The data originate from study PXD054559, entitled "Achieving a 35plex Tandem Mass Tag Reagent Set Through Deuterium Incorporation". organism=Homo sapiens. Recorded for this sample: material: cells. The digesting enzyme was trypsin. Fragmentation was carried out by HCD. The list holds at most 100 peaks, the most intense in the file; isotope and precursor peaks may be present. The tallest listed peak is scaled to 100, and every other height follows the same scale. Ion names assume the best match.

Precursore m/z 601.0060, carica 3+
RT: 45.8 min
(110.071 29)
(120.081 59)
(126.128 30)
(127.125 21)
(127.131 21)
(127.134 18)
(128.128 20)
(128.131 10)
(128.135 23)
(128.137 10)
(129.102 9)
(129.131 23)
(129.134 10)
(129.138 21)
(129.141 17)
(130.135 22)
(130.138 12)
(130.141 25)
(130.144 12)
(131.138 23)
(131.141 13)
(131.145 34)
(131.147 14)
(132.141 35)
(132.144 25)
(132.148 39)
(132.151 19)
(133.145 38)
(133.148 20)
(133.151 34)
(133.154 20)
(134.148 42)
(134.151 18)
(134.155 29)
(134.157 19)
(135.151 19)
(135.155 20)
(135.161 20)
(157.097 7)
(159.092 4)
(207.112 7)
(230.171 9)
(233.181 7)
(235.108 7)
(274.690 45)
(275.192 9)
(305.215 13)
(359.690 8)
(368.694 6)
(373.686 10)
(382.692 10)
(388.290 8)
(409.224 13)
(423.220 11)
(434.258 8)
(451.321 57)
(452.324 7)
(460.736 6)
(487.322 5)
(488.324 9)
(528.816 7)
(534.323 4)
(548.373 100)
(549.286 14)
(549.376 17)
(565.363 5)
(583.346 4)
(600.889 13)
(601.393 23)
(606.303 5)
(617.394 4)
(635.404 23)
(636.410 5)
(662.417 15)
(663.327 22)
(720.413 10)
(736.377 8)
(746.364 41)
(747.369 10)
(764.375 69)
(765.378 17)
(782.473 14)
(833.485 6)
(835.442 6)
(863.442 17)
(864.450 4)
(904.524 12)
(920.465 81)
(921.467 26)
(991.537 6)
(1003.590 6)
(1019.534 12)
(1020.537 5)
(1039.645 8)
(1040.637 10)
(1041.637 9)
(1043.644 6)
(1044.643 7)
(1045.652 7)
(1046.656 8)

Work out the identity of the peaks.
m/z 451.321: y1 +K[TMTpro]
m/z 548.373: y2 +P
m/z 274.690: y2++
m/z 635.404: y3 +S
m/z 782.473: y4 +F
m/z 434.258: b1 +[TMTpro]-E
m/z 549.286: b2 +D
m/z 606.303: b3 +G
m/z 663.327: b4 +G
m/z 764.375: b5 +T
m/z 863.442: b6 +V
m/z 920.465: b7 +G
m/z 1019.534: b8 +V
m/z 617.394: y3-H2O
m/z 746.364: b5-H2O
m/z 736.377: a5
m/z 991.537: a8
m/z 129.102: VG-CO internal
m/z 157.097: VG internal
m/z 207.112: FS-CO internal
m/z 235.108: FS internal
m/z 120.081: immonium F
m/z 305.215: intact tag
m/z 126.128: tag reporter
m/z 127.125: tag reporter
m/z 127.131: tag reporter
m/z 127.134: tag reporter
m/z 128.128: tag reporter
m/z 128.131: tag reporter
m/z 128.135: tag reporter
m/z 128.137: tag reporter
m/z 129.131: tag reporter
m/z 129.134: tag reporter
m/z 129.138: tag reporter
m/z 129.141: tag reporter
m/z 130.135: tag reporter
m/z 130.138: tag reporter
m/z 130.141: tag reporter
m/z 130.144: tag reporter
m/z 131.138: tag reporter
m/z 131.141: tag reporter
m/z 131.145: tag reporter
m/z 131.147: tag reporter
m/z 132.141: tag reporter
m/z 132.144: tag reporter
m/z 132.148: tag reporter
m/z 132.151: tag reporter
m/z 133.145: tag reporter
m/z 133.148: tag reporter
m/z 133.151: tag reporter
m/z 133.154: tag reporter
m/z 134.148: tag reporter
m/z 134.151: tag reporter
m/z 134.155: tag reporter
m/z 134.157: tag reporter
m/z 135.151: tag reporter
m/z 135.155: tag reporter
m/z 135.161: tag reporter
m/z 275.192: y2++ isotope
m/z 452.324: y1 isotope
m/z 549.376: y2 isotope
m/z 636.410: y3 isotope
m/z 747.369: b5-H2O isotope
m/z 765.378: b5 isotope
m/z 864.450: b6 isotope
m/z 921.467: b7 isotope
m/z 1020.537: b8 isotope

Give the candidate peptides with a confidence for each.
[TMTpro]-EDGGTVGVFSPK[TMTpro] - 0.99

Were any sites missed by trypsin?
There are none.

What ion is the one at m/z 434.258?
Peak m/z 434.258 -> b1: the first residue (E), charge 1+.

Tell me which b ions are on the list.
b1, b2, b3, b4, b5, b6, b7 and b8.

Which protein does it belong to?
Kinesin-like protein KIF1C (KIF1C, O43896), residues 485 to 496.